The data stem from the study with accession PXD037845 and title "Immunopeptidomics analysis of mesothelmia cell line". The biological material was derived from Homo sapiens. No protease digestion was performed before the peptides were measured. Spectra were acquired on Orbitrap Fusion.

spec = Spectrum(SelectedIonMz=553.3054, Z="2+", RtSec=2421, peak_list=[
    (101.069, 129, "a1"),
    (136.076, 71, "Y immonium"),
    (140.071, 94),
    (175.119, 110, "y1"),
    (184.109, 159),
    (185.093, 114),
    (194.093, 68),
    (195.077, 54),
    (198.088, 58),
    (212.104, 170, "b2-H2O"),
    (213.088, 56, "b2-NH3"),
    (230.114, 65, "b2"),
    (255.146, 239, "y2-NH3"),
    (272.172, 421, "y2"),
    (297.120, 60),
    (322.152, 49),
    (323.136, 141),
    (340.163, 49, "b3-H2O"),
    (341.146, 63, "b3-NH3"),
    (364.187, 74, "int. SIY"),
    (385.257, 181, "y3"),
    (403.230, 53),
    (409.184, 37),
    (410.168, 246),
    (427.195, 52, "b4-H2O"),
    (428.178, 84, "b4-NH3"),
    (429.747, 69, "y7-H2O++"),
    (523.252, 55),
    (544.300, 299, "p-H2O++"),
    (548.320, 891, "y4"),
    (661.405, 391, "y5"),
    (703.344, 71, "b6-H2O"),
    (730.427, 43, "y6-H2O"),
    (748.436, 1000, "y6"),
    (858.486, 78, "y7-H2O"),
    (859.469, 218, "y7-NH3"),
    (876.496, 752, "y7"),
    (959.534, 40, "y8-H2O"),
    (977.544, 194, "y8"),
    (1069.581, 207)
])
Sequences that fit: {"QTQSIYIPR": "almost certain"}
Molecular formula: C49H80N14O15
Theoretical neutral mass: 1104.5928 Da
Mass error: +3.2 ppm
Explained intensity: 81%
Taxon: Homo sapiens
Order not fixed by the main ion series: none